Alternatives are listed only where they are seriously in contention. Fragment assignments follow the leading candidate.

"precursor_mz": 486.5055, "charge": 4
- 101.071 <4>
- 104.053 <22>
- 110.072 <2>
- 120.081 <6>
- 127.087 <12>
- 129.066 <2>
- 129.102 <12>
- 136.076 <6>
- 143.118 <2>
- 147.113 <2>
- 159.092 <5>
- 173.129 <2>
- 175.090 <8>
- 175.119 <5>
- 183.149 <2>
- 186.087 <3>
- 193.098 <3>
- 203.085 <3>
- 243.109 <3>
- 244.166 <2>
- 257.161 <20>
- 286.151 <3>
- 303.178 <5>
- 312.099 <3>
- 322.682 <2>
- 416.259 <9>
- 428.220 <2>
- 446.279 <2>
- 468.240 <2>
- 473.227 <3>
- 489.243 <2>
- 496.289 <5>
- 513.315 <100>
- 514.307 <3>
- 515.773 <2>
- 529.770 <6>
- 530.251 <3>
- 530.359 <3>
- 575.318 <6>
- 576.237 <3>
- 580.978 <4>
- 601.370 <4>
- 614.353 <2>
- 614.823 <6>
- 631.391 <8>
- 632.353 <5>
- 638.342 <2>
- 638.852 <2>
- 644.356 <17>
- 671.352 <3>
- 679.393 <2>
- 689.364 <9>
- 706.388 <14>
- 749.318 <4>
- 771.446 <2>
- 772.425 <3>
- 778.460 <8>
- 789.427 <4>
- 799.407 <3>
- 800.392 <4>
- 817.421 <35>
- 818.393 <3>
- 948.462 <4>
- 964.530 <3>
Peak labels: 147.113 = y1 +K, 631.391 = y5, 778.460 = y6 +F, 964.530 = y7 +W, 638.342 = y10^2+ +PDV, 580.978 = y14^3+, 203.085 = b2 +AM, 129.102 = y1-18, 513.315 = y4-17, 257.161 = y4-17^2+, 614.353 = y5-17, 175.090 = a2, 104.053 = imm M, 110.072 = imm H, 120.081 = imm F, 159.092 = imm W
Proposed sequence: AMAEHKPDVWFTNLRK
Reliability: strong
Precursor mass error: +2.3 ppm; Share of listed intensity explained: 47%; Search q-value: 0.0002; Protein: Phosphoadenosine phosphosulfate reductase (Celly_1969, F0RD90); Species: Cellulophaga lytica; Precursor neutral mass: 1941.993 Da; Residues the ladder does not order: A1-M2, A3-K6, P7-V9, T12-R15

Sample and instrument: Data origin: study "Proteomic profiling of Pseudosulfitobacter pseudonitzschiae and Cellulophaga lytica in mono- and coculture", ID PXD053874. The study's record names Cellulophaga lytica and Pseudosulfitobacter pseudonitzschiae. Recorded for this sample: material: cells from agar colonies; medium: RMAR agar (1.2% agar). The proteins had been digested by trypsin. Fragment spectra were generated by HCD and measured on Orbitrap Exploris 480.